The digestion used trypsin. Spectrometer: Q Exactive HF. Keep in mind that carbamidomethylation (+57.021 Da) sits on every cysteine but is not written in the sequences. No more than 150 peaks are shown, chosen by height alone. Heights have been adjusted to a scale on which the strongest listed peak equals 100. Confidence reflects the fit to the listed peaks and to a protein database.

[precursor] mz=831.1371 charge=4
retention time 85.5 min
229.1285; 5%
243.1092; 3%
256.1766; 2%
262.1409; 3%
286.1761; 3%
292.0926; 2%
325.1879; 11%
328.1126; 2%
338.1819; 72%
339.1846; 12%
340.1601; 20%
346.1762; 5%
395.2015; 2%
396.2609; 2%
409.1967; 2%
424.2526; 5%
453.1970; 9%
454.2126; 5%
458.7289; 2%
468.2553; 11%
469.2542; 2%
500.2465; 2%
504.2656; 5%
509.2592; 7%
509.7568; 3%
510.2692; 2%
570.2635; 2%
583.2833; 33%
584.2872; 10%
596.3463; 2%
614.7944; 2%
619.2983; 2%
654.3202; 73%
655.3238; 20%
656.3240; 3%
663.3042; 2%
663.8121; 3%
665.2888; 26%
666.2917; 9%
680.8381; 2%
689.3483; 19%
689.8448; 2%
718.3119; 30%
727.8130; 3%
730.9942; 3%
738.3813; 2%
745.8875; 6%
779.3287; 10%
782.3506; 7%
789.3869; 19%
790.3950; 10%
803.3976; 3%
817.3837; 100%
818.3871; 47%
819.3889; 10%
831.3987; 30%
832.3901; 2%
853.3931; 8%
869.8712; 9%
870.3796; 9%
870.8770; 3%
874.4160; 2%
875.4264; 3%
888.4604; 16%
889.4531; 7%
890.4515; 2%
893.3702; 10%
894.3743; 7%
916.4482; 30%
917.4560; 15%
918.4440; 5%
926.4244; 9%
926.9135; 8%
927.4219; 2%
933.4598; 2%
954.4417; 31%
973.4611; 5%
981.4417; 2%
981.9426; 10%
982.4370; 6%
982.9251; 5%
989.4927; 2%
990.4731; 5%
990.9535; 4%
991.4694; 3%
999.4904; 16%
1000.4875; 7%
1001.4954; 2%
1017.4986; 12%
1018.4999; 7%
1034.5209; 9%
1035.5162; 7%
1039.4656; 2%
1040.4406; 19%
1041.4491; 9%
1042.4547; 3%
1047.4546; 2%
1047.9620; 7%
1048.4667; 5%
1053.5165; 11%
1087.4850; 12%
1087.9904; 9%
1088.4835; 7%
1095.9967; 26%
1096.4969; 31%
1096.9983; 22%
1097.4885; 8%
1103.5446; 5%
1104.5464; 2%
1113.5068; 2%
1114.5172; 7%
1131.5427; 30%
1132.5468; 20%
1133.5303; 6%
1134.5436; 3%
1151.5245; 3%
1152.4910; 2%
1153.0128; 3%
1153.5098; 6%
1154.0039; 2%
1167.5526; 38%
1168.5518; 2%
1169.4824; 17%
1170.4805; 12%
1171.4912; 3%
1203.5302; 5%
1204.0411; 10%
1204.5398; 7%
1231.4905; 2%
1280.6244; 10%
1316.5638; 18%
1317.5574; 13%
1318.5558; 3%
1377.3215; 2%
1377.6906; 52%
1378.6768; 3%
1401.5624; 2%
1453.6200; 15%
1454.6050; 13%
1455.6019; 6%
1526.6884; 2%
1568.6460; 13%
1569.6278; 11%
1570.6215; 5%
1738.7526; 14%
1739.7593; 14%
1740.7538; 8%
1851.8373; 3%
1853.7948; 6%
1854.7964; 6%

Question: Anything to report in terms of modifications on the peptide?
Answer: No, none.

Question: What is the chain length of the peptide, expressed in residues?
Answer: Peptide length = 28 residues.

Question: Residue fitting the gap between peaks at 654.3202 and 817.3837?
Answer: The match is tyrosine (Y): gap 163.0635, residue mass 163.0633.

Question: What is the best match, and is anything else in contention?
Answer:
#1 RVPDDAYVTNPNQLGIDHFEFNNPDDYR (confidence 0.99)

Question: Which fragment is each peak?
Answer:
  338.1819 y2
  665.2888 y5
  779.3287 y6
  893.3702 y7
  1040.4406 y8
  1169.4824 y9
  1316.5638 y10
  1453.6200 y11
  1568.6460 y12
  1738.7526 y14
  869.8712 y14²⁺
  1851.8373 y15
  926.4244 y15²⁺
  1047.4546 y17²⁺
  1095.9967 y18²⁺
  730.9942 y18³⁺
  1153.0128 y19²⁺
  1203.5302 y20²⁺
  256.1766 b2
  468.2553 b4
  583.2833 b5
  654.3202 b6
  817.3837 b7
  409.1967 b7²⁺
  916.4482 b8
  458.7289 b8²⁺
  1017.4986 b9
  509.2592 b9²⁺
  1131.5427 b10
  614.7944 b11²⁺
  718.3119 y11-H2O²⁺
  981.4417 y16-H2O²⁺
  981.9426 y16-NH3²⁺
  1087.4850 y18-NH3²⁺
  999.4904 b9-H2O
  500.2465 b9-H2O²⁺
  1114.5172 b10-NH3
  663.3042 b12-NH3²⁺
  789.3869 a7
  888.4604 a8
  1103.5446 a10
  243.1092 NQ internal
  328.1126 PDD internal
  340.1601 PNQ internal
  510.2692 PNQLG internal
  339.1846 y2 isotope
  469.2542 b4 isotope
  509.7568 b9²⁺ isotope
  584.2872 b5 isotope
  655.3238 b6 isotope
  656.3240 b6 2nd isotope
  663.8121 b12-NH3²⁺ isotope
  666.2917 y5 isotope
  790.3950 a7 isotope
  818.3871 b7 isotope
  819.3889 b7 2nd isotope
  870.3796 y14²⁺ isotope
  870.8770 y14²⁺ 2nd isotope
  894.3743 y7 isotope
  917.4560 b8 isotope
  982.4370 y16-NH3²⁺ isotope
  1000.4875 b9-H2O isotope
  1001.4954 b9-H2O 2nd isotope
  1018.4999 b9 isotope
  1041.4491 y8 isotope
  1042.4547 y8 2nd isotope
  1087.9904 y18-NH3²⁺ isotope
  1088.4835 y18-NH3²⁺ 2nd isotope
  1096.4969 y18²⁺ isotope
  1096.9983 y18²⁺ 2nd isotope
  1104.5464 a10 isotope
  1132.5468 b10 isotope
  1153.5098 y19²⁺ isotope
  1154.0039 y19²⁺ 2nd isotope
  1170.4805 y9 isotope
  1171.4912 y9 2nd isotope
  1204.0411 y20²⁺ isotope
  1204.5398 y20²⁺ 2nd isotope
  1317.5574 y10 isotope
  1318.5558 y10 2nd isotope
  1739.7593 y14 isotope
  1740.7538 y14 2nd isotope

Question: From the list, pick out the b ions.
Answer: b2, b4, b5, b6, b7, b8, b9, b10 and b11.